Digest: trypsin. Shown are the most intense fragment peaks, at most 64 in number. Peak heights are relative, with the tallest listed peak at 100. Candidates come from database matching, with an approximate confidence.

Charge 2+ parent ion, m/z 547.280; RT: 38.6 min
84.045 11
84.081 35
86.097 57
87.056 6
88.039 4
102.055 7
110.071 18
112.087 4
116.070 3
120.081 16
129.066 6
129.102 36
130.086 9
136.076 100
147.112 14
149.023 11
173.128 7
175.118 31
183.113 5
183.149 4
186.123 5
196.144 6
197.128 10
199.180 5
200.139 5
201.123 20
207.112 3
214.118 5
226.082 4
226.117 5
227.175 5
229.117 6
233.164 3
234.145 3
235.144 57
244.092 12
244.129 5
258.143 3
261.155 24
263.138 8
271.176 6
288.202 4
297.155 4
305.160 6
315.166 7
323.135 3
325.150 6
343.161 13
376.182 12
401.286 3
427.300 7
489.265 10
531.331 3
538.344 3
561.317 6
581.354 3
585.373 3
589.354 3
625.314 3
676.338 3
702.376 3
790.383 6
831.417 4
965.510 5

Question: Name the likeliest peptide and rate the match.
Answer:
- YVENVIDNK (firm, 99%)

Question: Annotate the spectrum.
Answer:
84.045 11 imm(E-18)
84.081 35 imm(K-17)
86.097 57 imm(L/I)
87.056 6 imm(N)
88.039 4 imm(D)
102.055 7 imm(E)
110.071 18 unknown
112.087 4 unknown
116.070 3 unknown
120.081 16 unknown
129.066 6 unknown
129.102 36 y1-18
130.086 9 y1-17
136.076 100 imm(Y)
147.112 14 y1
149.023 11 unknown
173.128 7 unknown
175.118 31 unknown
183.113 5 unknown
183.149 4 unknown
186.123 5 int. NV-28
196.144 6 unknown
197.128 10 unknown
199.180 5 unknown
200.139 5 unknown
201.123 20 int. VE-28
207.112 3 unknown
214.118 5 int. NV
226.082 4 int. EN-18
226.117 5 unknown
227.175 5 unknown
229.117 6 int. VE
233.164 3 unknown
234.145 3 unknown
235.144 57 a2
244.092 12 int. EN
244.129 5 y2-17
258.143 3 unknown
261.155 24 y2
263.138 8 b2
271.176 6 unknown
288.202 4 unknown
297.155 4 unknown
305.160 6 unknown
315.166 7 unknown
323.135 3 unknown
325.150 6 int. VEN-18
343.161 13 int. VEN
376.182 12 y3
401.286 3 unknown
427.300 7 unknown
489.265 10 y4
531.331 3 unknown
538.344 3 unknown
561.317 6 unknown
581.354 3 unknown
585.373 3 unknown
589.354 3 unknown
625.314 3 unknown
676.338 3 unknown
702.376 3 y6
790.383 6 unknown
831.417 4 y7
965.510 5 unknown

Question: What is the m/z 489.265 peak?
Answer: The ion at m/z 489.265 is y4, corresponding to the last 4 residues (IDNK), charge 1+.

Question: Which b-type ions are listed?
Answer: b2.

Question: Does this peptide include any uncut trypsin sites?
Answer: Count: 0.